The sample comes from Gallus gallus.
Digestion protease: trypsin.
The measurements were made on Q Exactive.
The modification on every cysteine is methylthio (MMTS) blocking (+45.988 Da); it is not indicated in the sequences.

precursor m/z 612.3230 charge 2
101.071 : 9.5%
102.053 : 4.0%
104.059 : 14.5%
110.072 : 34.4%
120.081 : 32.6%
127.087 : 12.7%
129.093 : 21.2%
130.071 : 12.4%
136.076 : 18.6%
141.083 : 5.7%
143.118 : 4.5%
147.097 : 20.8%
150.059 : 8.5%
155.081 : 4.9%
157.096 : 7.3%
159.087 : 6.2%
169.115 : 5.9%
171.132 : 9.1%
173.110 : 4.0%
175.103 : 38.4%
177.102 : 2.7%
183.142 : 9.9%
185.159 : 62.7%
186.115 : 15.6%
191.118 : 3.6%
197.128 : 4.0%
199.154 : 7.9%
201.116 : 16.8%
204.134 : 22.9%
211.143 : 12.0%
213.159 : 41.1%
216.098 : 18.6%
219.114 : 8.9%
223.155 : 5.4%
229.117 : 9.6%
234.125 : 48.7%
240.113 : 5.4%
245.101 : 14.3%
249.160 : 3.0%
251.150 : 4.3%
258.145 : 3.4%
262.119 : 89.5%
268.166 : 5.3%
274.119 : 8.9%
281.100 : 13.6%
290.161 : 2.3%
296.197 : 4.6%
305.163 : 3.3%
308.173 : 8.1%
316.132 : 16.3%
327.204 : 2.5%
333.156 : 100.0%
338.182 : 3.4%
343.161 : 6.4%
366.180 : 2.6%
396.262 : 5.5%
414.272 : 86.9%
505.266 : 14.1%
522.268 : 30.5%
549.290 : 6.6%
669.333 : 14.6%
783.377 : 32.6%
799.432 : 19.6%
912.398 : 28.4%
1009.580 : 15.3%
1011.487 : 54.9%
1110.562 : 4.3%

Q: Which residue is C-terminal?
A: Arginine (R).

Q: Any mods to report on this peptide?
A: No.

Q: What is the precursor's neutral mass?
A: Taking the proton mass 1.00728 off the m/z and then multiplying by 2 gives 1222.631 Da.

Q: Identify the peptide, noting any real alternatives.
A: LVVENFPSYR
Match probability: 0.99

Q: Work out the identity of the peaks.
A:
338.182	y2
522.268	y4
669.333	y5
783.377	y6
1011.487	y8
1110.562	y9
213.159	b2
799.432	b7
343.161	int. VEN
120.081	immonium F
136.076	immonium Y

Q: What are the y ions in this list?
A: y2, y4, y5, y6, y8 and y9.

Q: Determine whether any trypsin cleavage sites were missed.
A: The peptide contains none.

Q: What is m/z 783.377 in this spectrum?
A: The ion y6 accounts for m/z 783.377: the last 6 residues (NFPSYR), charge 1+.

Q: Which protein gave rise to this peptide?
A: Queuosine 5'-phosphate N-glycosylase/hydrolase (QNG1, E1C455), residues 184 to 193.